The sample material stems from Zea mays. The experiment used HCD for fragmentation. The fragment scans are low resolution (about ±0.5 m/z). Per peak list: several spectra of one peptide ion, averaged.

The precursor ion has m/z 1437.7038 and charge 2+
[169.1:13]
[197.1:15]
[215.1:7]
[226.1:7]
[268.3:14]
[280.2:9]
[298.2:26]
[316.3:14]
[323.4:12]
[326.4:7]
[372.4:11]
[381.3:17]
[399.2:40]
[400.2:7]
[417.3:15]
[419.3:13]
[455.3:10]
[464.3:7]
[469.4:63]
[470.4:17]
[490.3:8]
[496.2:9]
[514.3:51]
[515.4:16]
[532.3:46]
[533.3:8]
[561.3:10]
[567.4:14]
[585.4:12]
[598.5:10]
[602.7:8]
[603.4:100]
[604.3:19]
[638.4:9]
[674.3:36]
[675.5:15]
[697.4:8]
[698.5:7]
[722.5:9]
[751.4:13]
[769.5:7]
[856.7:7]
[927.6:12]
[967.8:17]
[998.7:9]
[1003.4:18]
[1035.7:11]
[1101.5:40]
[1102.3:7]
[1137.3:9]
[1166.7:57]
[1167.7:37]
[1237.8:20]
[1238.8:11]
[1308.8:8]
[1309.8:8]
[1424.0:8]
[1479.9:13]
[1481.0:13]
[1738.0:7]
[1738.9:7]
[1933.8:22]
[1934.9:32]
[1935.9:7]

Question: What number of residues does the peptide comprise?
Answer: Its length is 29 residues.

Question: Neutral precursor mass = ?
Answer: 2873.393 Da, where the mass equals 2 times (m/z − 1.00728).

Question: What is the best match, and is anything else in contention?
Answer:
1. (ac)-ATTTDAAPVAPVEEGNAAPAAAEEEPPKK: confident, 99%

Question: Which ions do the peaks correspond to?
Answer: b2-H2O (197.1), b2 (215.1), b3-H2O (298.2), b3 (316.3), y3 (372.4), b4-H2O (399.2), b4 (417.3), y4 (469.4), y4 iso1 (470.4), b5-H2O (514.3), b5-H2O iso1 (515.4), b5 (532.3), b5 iso1 (533.3), b6-H2O (585.4), y5 (598.5), b6 (603.4), b6 iso1 (604.3), b7 (674.3), b7 iso1 (675.5), y7 (856.7), y8 (927.6), y19^2 (967.8), y9 (998.7), y20^2 (1003.4), y22^2 (1101.5), y11 (1166.7), y11 iso1 (1167.7), y12 (1237.8), y12 iso1 (1238.8), y13 (1308.8), y13 iso1 (1309.8), y15 (1479.9), y15 iso1 (1481.0), y17 (1738.0), y17 iso1 (1738.9)